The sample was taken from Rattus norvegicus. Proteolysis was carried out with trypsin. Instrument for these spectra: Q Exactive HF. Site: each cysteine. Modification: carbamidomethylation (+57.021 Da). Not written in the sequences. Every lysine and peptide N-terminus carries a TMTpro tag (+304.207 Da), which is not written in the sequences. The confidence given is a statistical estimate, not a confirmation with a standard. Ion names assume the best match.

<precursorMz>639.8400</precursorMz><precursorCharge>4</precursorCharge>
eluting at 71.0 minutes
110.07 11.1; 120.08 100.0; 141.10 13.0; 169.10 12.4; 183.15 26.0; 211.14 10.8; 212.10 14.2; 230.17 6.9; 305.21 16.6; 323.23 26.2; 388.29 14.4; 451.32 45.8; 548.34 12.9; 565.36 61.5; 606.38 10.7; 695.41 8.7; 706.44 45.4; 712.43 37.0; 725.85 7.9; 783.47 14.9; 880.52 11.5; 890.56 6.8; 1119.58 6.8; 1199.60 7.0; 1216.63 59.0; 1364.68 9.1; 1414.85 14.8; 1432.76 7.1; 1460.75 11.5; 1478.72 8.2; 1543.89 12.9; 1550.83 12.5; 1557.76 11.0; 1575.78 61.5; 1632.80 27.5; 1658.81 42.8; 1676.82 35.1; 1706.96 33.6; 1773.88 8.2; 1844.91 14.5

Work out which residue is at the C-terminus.
K, that is, lysine.

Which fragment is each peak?
451.32: y1 +K | 565.36: y2 +N | 712.43: y3 +F | 783.47: y4 +A | 880.52: y5 +P | 1216.63: b8 | 1460.75: b10 +PF | 1575.78: b11 +D | 1676.82: b12 +T | 1773.88: b13 +P | 1844.91: b14 +A | 548.34: y2-NH3 | 695.41: y3-NH3 | 1199.60: b8-NH3 | 1557.76: b11-H2O | 1658.81: b12-H2O | 1432.76: a10 | 141.10: int(PA-CO) | 169.10: int(PA) | 110.07: imm. H | 120.08: imm. F | 305.21: cleaved tag

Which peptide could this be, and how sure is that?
{"PNFSHLTDPFDTPAFNK": "99%"}

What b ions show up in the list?
b8, b10, b11, b12, b13 and b14.

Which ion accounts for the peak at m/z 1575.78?
m/z 1575.78: b11, the first 11 residues (PNFSHLTDPFD), charge 1+.